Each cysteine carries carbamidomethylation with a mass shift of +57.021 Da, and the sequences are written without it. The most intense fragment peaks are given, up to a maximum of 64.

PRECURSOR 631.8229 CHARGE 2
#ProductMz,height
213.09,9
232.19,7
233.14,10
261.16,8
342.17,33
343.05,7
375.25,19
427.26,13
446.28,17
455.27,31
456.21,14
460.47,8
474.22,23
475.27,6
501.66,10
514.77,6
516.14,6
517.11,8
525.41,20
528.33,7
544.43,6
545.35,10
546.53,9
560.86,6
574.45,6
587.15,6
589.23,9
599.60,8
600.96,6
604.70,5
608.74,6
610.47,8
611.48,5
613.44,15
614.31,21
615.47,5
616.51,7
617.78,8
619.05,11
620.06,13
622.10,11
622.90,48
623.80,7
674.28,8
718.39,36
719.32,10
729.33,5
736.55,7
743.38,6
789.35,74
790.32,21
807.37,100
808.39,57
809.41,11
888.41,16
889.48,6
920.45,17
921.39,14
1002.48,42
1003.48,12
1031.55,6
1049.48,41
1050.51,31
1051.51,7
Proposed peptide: FINVAEEDIGR, probability 0.99
PTMs: none
Elemental formula: C55H87N15O19
Matched intensity: 39%
Bond coverage: 6 of 10
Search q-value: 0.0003
Protein: NmrA-like domain-containing protein (KP509_07G010700, A0A8T2UIE2)
Organism: Ceratopteris richardii
What each peak is:
ion	m/z
y2+	232.19
y5+	589.23
y6+	718.39
y7+	789.35
y8+	888.41
y9+	1002.48
y9++	501.66
b2+	261.16
b3+	375.25
b4+	474.22
b5+	545.35
b6+	674.28
b9+	1031.55
b5-NH3+	528.33
a2+	233.14
a4+	446.28
precursor-H2O++	622.90
b4+ 13C	475.27
y6+ 13C	719.32
y7+ 13C	790.32
y8+ 13C	889.48
y9+ 13C	1003.48

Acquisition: Source organism: Ceratopteris richardii. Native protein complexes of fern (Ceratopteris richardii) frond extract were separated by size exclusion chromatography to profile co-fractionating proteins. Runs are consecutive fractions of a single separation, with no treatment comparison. Sample details: run type: fraction series; material: frond extract; extract: native extract, size exclusion chromatography. enzyme=trypsin. Mass spectrometer: Orbitrap Fusion. Fragment masses are of low resolution, good to about 0.5 m/z.